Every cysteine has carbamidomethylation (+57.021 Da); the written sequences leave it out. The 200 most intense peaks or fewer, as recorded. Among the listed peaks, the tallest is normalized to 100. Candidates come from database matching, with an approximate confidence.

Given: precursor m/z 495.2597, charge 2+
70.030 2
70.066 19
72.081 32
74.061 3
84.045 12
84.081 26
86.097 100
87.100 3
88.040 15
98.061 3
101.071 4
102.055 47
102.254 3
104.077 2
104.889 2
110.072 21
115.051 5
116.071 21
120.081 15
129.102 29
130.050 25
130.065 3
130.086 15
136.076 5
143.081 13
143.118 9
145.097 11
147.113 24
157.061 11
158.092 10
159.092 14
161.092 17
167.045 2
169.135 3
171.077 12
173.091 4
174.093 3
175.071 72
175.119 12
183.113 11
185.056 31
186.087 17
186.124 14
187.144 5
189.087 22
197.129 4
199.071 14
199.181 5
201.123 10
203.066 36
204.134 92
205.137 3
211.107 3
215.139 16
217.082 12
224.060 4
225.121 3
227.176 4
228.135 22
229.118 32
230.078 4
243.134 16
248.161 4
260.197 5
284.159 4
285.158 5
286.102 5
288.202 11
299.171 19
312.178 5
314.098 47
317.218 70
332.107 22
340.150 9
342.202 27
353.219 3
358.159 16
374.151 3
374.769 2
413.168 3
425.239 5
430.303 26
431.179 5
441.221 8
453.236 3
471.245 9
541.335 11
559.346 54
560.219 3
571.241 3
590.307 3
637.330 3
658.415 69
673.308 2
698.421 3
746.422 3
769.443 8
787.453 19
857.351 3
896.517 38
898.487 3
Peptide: DSEVEIIGK - near certain, 99%
Modifications: none; Elemental formula: C42H72N10O17; Precursor error: -2.9 ppm; Intensity explained: 70%; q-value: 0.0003; Organism: Verticillium dahliae
Peak identities: [(147.113, "y1"), (204.134, "y2"), (317.218, "y3"), (430.303, "y4"), (559.346, "y5"), (658.415, "y6"), (787.453, "y7"), (203.066, "b2"), (332.107, "b3"), (431.179, "b4"), (560.219, "b5"), (673.308, "b6"), (129.102, "y1-H2O"), (130.086, "y1-NH3"), (186.124, "y2-H2O"), (541.335, "y5-H2O"), (769.443, "y7-H2O"), (185.056, "b2-H2O"), (314.098, "b3-H2O"), (413.168, "b4-H2O"), (88.040, "a1"), (175.071, "a2"), (189.087, "int. SE-CO"), (199.071, "int. SE-H2O"), (199.181, "int. II-CO"), (201.123, "int. EV-CO"), (211.107, "int. EV-H2O"), (215.139, "int. EI-CO"), (217.082, "int. SE"), (225.121, "int. EI-H2O"), (227.176, "int. II"), (229.118, "int. EV"), (243.134, "int. EI"), (340.150, "int. EVE-H2O"), (342.202, "int. VEI"), (358.159, "int. EVE"), (471.245, "int. EVEI"), (72.081, "immonium V"), (84.045, "immonium E-H2O"), (84.081, "immonium K-NH3"), (86.097, "immonium L/I"), (102.055, "immonium E"), (87.100, "immonium L/I isotope"), (205.137, "y2 isotope")]

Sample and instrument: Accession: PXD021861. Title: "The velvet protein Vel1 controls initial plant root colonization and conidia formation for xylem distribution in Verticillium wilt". Taxon: Verticillium dahliae JR2. Sample conditions: strain: JR2; material: mycelium; medium: potato dextrose medium; time: 72 h growth; extract: GFP-Trap affinity pull-down. The enzyme used for digestion was trypsin. Instrument = Q Exactive HF. Peaks come from MaxQuant's processed lists, in which most multiply charged fragments are given as 1+.